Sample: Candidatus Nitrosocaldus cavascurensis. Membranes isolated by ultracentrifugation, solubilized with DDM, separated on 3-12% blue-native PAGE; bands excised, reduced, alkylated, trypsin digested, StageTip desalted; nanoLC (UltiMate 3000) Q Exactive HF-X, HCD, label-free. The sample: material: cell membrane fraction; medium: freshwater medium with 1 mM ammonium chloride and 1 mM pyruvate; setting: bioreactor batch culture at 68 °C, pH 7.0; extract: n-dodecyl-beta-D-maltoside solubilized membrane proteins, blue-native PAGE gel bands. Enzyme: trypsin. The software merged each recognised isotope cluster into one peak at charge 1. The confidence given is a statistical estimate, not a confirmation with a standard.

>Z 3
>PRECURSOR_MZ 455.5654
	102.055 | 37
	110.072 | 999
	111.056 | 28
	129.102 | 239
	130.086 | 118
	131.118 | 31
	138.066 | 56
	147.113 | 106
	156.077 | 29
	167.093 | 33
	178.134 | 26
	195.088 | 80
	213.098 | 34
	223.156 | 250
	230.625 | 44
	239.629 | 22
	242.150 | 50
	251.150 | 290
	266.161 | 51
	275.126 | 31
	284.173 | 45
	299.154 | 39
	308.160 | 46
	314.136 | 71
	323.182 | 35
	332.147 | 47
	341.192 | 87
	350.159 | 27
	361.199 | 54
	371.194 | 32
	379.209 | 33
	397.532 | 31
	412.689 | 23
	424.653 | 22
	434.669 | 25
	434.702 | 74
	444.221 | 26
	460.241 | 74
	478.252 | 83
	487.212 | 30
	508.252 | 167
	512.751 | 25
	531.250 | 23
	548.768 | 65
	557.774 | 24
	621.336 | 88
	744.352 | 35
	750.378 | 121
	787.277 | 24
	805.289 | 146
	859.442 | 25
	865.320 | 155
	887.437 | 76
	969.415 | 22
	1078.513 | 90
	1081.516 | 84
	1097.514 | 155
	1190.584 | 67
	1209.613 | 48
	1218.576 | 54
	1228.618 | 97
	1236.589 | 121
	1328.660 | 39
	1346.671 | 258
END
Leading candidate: HLQELEHHGHK, firm, 99%
Mods: none
Precursor mass error: -0.1 ppm
Share of listed intensity explained: 71%
Bond coverage: 9 of 10
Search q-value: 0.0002
Source protein: NADH-quinone oxidoreductase subunit L (nuoL, A0A2K5APA1)
Assignments: immonium E (102.055); immonium H (110.072); y1-H2O+ (129.102); y1-NH3+ (130.086); y1+ (147.113); internal-HG-CO (167.093); internal-HG (195.088); a2+ (223.156); y4++ (239.629); internal-LQ (242.150); b2+ (251.150); y2-H2O+ (266.161); internal-HH (275.126); y2+ (284.173); y5++ (308.160); y3-H2O+ (323.182); internal-HHG (332.147); y3+ (341.192); b3-H2O+ (361.199); internal-LQE (371.194); b3+ (379.209); b7++ (444.221); y4-H2O+ (460.241); y4+ (478.252); b4+ (508.252); b8++ (512.751); y9-H2O++ (548.768); y9++ (557.774); b5+ (621.336); y6+ (744.352); b6+ (750.378); a7+ (859.442); b7+ (887.437); b9+ (1081.516); y9-NH3+ (1097.514); a10+ (1190.584); y10-H2O+ (1209.613); b10+ (1218.576)